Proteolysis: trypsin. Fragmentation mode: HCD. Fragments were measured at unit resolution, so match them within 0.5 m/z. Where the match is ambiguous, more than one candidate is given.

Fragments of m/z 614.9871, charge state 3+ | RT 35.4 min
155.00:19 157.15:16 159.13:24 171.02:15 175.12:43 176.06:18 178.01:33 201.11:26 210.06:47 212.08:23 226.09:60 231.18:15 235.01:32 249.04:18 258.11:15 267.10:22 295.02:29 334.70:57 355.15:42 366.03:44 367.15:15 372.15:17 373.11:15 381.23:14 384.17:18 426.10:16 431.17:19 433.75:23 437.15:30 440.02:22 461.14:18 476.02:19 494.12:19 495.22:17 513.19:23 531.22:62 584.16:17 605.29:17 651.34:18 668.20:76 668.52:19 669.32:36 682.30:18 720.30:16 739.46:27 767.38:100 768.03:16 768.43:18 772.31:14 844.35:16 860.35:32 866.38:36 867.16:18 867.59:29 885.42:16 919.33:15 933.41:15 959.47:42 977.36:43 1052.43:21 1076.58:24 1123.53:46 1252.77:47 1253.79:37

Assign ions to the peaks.
175.12  y_1
201.11  a_2
334.70  y_5^2
366.03  b_3
367.15  b_3+i
384.17  y_6^2
433.75  y_7^2
440.02  b_8^2
461.14  y_12^3
513.19  y_4-H2O
531.22  y_4
668.20  y_5
720.30  b_6
739.46  y_13^2
767.38  y_6
860.35  b_8-H2O
866.38  y_7
977.36  b_9
1052.43  y_9
1076.58  b_10
1123.53  y_10

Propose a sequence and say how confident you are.
VEHPQEASVVVHQVER
Posterior probability: 0.99